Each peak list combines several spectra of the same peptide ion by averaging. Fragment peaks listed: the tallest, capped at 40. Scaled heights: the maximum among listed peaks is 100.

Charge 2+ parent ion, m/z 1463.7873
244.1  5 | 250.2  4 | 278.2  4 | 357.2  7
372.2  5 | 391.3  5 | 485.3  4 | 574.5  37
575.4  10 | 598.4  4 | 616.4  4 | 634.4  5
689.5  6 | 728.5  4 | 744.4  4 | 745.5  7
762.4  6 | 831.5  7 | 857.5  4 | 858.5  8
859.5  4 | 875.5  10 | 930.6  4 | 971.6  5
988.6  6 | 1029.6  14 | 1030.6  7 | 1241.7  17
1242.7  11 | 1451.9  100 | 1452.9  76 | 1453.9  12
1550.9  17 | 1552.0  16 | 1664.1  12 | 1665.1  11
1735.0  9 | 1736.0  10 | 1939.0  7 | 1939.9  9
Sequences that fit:
#1 NYLQDQLLGFALVPLPDVVAADGGTLAR (confidence 0.99)
Modifications: none
Elemental formula: C133H212N34O40
Calculated mass: 2925.5600 Da
Order not shown by the fragments: N1-Y2, Q4-D5, G9-F10, P14-L15, P16-D17, G23-R28
Peak identities:
* 250.2 = a2
* 278.2 = b2
* 391.3 = b3
* 574.5 = y6
* 575.4 = y6 iso1
* 616.4 = b5-H2O
* 634.4 = b5
* 689.5 = y7
* 744.4 = b6-H2O
* 745.5 = b6-NH3
* 762.4 = b6
* 831.5 = y9
* 857.5 = b7-H2O
* 858.5 = b7-NH3
* 859.5 = b7-NH3 iso1
* 875.5 = b7
* 930.6 = y10
* 971.6 = b8-NH3
* 988.6 = b8
* 1029.6 = y11
* 1030.6 = y11 iso1
* 1241.7 = y13
* 1242.7 = y13 iso1
* 1451.9 = y15
* 1452.9 = y15 iso1
* 1550.9 = y16
* 1552.0 = y16 iso1
* 1664.1 = y17
* 1665.1 = y17 iso1
* 1735.0 = y18
* 1736.0 = y18 iso1
* 1939.0 = y20
* 1939.9 = y20 iso1

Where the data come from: Species sampled: Zea mays. Ions fragmented via HCD. Fragment tolerance: 0.5 m/z.